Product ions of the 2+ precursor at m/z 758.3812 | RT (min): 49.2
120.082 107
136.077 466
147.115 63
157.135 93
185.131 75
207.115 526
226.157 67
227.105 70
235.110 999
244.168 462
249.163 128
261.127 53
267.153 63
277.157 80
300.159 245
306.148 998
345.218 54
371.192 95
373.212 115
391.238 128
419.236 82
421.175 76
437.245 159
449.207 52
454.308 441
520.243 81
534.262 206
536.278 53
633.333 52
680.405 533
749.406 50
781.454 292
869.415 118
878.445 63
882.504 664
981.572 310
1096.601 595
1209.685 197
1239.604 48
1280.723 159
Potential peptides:
1. IYEQLGFEYPEK - 0.80
2. IYEQLGFEYEPK - 0.20
The peaks leave doubt about the order of one residue pair.
Peaks accounted for for the leading candidate:
136.08: imm(Y)
534.26: b4+
249.16: a2+
869.42: y7+
373.21: y3+
120.08: imm(F)
277.16: b2+
147.12: y1+
536.28: y4+
1239.60: y10+
Probably mixed in: YAALDVTTPEPLPK, 2+, precursor 757.92. Ions: b2+ 235.11, y2+ 244.17, b3+ 306.15, b4+ 419.24, y4+ 454.31, b6+ 633.33, y6+ 680.41, y7+ 781.45, y8+ 882.50, y9+ 981.57, y10+ 1096.60, y11+ 1209.69, y12+ 1280.72

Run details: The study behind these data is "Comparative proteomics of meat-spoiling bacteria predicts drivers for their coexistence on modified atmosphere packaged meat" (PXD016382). The sample: material: bacterial cells; medium: meat simulation medium; time: exponential growth phase. Proteins were cut into peptides with trypsin. The peptide ions were fragmented by HCD; the mass spectrometer was Q Exactive HF-X.